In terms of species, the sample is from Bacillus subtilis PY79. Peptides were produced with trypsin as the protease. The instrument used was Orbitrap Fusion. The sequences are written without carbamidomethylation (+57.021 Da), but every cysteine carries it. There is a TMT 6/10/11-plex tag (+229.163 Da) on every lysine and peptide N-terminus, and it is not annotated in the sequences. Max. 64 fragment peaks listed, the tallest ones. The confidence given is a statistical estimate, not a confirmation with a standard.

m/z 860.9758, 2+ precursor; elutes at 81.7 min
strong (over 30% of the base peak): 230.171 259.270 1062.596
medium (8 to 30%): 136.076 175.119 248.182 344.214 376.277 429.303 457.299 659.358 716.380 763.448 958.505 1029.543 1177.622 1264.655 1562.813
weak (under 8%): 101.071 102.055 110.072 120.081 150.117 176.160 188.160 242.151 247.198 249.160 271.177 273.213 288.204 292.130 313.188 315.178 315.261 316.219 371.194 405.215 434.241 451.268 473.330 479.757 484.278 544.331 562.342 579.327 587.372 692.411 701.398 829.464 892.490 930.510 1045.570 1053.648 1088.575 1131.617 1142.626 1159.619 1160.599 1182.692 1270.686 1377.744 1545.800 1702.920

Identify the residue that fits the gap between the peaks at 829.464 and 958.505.
It works out to 129.041, which fits glutamate (E) (residue mass 129.043).

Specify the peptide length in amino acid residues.
Peptide length = 13 residues.

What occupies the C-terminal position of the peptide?
R (arginine).

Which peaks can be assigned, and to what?
175.119: y1 +R, 288.204: y2 +L, 451.268: y3 +Y, 579.327: y4 +Q, 692.411: y5 +I, 763.448: y6 +A, 892.490: y7 +E, 1062.596: y9 +GL, 1177.622: y10 +N[Deamidated], 1264.655: y11 +S, 1377.744: y12 +I, 344.214: b1 +N, 457.299: b2 +I, 544.331: b3 +S, 659.358: b4 +N[Deamidated], 716.380: b5 +G, 829.464: b6 +L, 958.505: b7 +E, 1029.543: b8 +A, 1142.626: b9 +I, 1270.686: b10 +Q, 271.177: y2-17, 434.241: y3-17, 1045.570: y9-17, 1159.619: y10-18, 1160.599: y10-17, 316.219: a1, 429.303: a2, 930.510: a7, 242.151: IQ internal, 292.130: QY internal, 313.188: AIQ internal, 371.194: GLEA internal, 405.215: IQY internal, 101.071: immonium Q, 102.055: immonium E, 136.076: immonium Y, 230.171: tag ion

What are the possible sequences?
NISN[Deamidated]GLEAIQYLR, probability 99%

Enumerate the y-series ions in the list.
y1, y2, y3, y4, y5, y6, y7, y9, y10, y11 and y12.

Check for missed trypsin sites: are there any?
None present.

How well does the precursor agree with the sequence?
The computed m/z is 860.9752; the error is therefore +0.7 ppm.

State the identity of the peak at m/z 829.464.
m/z 829.464 = b6; the first 6 residues (NISNGL), charge 1+.